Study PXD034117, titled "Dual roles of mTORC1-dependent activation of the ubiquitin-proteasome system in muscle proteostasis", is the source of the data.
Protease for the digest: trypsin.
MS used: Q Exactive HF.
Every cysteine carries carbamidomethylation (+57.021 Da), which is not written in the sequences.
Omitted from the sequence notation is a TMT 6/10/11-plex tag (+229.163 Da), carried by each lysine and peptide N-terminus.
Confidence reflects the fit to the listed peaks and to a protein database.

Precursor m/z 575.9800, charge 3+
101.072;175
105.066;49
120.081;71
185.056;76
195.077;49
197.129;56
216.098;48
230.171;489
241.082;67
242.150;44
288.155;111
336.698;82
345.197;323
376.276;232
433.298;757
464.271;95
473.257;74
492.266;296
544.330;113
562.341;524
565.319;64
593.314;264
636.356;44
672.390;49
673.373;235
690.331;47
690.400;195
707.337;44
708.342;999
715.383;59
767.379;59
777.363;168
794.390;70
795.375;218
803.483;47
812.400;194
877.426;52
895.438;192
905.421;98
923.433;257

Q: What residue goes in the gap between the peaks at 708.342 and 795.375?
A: Gap 87.033: serine (S), residue mass 87.032.

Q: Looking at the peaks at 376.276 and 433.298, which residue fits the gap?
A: Gap 57.022: glycine (G), residue mass 57.021.

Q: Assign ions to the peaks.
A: 376.276 -> y(1)+ +K | 433.298 -> y(2)+ +G | 562.341 -> y(3)+ +E | 690.400 -> y(4)+ +Q | 803.483 -> y(5)+ +L | 345.197 -> b(1)+ +D | 492.266 -> b(2)+ +F | 593.314 -> b(3)+ +T | 708.342 -> b(4)+ +D | 795.375 -> b(5)+ +S | 923.433 -> b(6)+ +Q | 544.330 -> y(3)-H2O+ | 672.390 -> y(4)-H2O+ | 673.373 -> y(4)-NH3+ | 336.698 -> y(4)-H2O++ | 690.331 -> b(4)-H2O+ | 777.363 -> b(5)-H2O+ | 905.421 -> b(6)-H2O+ | 464.271 -> a(2)+ | 565.319 -> a(3)+ | 767.379 -> a(5)+ | 895.438 -> a(6)+ | 216.098 -> internal SQ | 242.150 -> internal QL | 101.072 -> immonium Q | 120.081 -> immonium F | 230.171 -> tag ion

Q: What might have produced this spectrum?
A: DFTDSQLQEGK - good

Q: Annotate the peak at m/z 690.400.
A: m/z 690.400 is due to y(4)+, that is, the last 4 residues (QEGK), charge 1+.

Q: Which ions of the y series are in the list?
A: y1, y2, y3, y4 and y5.